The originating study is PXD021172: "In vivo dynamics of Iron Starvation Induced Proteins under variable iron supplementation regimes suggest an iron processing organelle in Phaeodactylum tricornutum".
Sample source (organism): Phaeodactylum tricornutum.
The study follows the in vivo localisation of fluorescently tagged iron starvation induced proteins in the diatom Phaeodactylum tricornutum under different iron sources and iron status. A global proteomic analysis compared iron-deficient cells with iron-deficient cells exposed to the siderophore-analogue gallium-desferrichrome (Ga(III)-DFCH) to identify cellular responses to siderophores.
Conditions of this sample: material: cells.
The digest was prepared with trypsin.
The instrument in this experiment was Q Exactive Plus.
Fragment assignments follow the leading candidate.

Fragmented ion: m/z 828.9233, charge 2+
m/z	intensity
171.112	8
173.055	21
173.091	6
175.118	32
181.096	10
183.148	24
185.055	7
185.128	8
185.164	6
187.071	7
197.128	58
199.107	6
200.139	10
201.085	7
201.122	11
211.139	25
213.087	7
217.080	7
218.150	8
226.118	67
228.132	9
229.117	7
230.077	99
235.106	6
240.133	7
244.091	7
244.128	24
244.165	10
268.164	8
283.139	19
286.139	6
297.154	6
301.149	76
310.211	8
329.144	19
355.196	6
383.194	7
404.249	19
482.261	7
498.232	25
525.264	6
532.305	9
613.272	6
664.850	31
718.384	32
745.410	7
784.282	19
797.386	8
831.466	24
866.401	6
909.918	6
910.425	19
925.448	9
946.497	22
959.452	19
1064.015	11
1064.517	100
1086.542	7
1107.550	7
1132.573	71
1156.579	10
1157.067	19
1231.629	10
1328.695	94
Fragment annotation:
- 218.150: y2 +AK
- 404.249: y4 +SV
- 532.305: y5 +Q
- 718.384: y6 +W
- 831.466: y7 +L
- 946.497: y8 +D
- 1132.573: y9 +W
- 1231.629: y10 +V
- 1328.695: y11 +P
- 664.850: y11++
- 173.055: b2 +N[Deamidated]G
- 230.077: b3 +G
- 329.144: b4 +V
- 525.264: b6 +PV
- 200.139: y2-H2O
- 201.122: y2-NH3
- 301.149: a4
- 498.232: int. PVWD
Best match: N[Deamidated]GGVPVWDLWQSVAK, 98%
Modified residues: deamidation on N1 | Calculated mass: 1655.8308 Da | Bond coverage: 11 of 14 | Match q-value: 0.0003 | From protein: Amidase domain-containing protein (PTTT1_LOCUS13138, A0A8J9S5N9) | Position in protein: 309-323 | Protein's organism: Phaeodactylum tricornutum | Neutral mass: 1655.832 Da